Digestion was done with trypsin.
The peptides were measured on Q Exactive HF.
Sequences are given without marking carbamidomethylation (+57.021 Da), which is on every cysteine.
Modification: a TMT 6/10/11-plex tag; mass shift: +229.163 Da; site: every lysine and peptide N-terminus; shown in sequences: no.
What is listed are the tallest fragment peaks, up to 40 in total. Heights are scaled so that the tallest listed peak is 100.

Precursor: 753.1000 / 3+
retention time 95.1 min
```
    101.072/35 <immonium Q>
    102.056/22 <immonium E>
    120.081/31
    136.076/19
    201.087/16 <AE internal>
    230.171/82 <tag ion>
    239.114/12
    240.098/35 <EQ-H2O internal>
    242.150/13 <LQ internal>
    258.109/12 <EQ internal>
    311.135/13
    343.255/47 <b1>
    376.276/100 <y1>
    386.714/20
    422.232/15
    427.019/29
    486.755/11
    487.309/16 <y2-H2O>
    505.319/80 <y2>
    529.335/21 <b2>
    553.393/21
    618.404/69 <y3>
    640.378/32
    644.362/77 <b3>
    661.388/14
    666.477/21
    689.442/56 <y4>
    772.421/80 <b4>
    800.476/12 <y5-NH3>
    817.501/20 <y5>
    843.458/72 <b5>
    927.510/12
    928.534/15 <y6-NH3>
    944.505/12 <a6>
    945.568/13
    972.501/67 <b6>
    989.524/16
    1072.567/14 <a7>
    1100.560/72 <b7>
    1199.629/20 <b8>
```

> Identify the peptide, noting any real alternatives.
LWDQAEQVLQQALEK, probability 0.90

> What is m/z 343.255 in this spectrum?
Ion: b1. m/z: 343.255. Corresponds to the first residue (L), charge 1+.

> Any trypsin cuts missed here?
None.

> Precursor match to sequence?
Error +11.6 ppm vs. calculated m/z 753.0913.